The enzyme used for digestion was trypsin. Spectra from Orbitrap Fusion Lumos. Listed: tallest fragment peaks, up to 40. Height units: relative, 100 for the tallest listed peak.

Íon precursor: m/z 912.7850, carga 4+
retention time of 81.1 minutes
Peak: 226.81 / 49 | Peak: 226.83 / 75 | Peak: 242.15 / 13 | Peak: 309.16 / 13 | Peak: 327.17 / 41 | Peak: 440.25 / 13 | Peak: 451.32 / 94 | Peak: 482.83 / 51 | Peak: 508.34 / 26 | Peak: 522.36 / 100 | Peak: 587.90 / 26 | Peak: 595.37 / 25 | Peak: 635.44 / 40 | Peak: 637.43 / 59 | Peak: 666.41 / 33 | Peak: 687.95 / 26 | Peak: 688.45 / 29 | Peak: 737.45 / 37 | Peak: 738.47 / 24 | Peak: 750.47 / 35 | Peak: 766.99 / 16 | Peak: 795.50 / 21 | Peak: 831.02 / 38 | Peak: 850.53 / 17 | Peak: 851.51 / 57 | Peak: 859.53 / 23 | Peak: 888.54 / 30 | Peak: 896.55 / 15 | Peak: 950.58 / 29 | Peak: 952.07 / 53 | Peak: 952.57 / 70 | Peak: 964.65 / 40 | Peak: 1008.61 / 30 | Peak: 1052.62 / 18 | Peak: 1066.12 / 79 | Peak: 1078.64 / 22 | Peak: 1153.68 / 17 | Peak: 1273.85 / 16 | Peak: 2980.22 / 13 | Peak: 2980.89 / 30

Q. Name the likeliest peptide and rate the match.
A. [TMTpro]-NK[TMTpro]IPLVTTGGAGGQIDPTQIQVTDLAK[TMTpro]
Certainty: 0.99

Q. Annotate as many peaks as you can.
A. 522.36 = y2, 451.32 = y1, 1066.12 = b16++, 952.57 = b14++ isotope, 637.43 = b6++, 851.51 = y5, 952.07 = b14++, 482.83 = b3++, 327.17 = PTQ internal, 635.44 = y3, 964.65 = b3, 831.02 = b11++, 750.47 = y4, 1008.61 = b15++, 950.58 = y6, 688.45 = b7++ isotope, 687.95 = b7++, 587.90 = b5++, 738.47 = b8++, 859.53 = b12++, 1078.64 = y7, 795.50 = b10++, 850.53 = b12-H2O++, 766.99 = b9++, 1273.85 = b6, 440.25 = PTQI internal, 242.15 = QI internal, 309.16 = PTQ-H2O internal

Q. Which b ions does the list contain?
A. b3, b5, b6, b7, b8, b9, b10, b11, b12, b14, b15 and b16.